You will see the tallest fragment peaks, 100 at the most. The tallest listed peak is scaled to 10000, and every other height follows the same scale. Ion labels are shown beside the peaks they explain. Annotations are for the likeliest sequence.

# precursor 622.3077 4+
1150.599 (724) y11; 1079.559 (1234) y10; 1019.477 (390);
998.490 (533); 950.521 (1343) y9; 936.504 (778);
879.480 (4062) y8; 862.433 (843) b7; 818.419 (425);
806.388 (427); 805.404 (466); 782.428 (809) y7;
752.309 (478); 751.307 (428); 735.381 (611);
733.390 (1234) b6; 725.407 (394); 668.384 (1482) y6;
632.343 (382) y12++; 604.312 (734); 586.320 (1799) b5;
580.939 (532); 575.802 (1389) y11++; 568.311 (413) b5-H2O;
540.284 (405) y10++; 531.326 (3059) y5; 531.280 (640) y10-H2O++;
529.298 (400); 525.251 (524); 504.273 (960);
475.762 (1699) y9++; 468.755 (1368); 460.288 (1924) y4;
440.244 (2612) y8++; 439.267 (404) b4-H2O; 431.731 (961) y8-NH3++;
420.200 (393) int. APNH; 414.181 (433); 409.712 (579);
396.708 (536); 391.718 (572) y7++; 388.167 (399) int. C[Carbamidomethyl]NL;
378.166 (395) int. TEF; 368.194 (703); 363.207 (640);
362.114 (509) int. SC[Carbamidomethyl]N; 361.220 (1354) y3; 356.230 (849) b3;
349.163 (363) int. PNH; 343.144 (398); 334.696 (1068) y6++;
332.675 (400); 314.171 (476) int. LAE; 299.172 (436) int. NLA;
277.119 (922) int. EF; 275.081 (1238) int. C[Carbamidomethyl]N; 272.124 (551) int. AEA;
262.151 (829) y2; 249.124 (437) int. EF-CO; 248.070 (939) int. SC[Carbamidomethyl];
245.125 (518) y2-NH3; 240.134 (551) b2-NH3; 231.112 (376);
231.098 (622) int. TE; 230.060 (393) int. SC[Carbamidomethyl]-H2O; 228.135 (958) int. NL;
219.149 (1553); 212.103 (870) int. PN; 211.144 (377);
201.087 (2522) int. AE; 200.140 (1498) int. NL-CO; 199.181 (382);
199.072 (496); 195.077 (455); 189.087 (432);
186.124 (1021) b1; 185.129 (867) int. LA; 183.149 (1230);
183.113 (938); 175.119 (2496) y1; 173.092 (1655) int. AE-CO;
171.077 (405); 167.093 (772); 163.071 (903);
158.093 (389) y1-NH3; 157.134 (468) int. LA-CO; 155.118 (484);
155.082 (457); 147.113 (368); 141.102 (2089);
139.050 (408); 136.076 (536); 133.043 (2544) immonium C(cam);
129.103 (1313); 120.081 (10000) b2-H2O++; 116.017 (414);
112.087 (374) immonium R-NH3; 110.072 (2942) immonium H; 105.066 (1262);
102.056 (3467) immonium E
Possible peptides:
1. [Carbamidomethyl]-KAVTEFESC[Carbamidomethyl]NLAEAPNHAVVSR - 65%
Observed mass: 2485.202 Da

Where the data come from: The sample was taken from Equus caballus. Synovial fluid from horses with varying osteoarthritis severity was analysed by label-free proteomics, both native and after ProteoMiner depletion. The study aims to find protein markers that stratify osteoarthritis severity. Experimental condition: material: synovial fluid; extract: native (no depletion). The digest was prepared with trypsin. The peptides were measured on Q Exactive.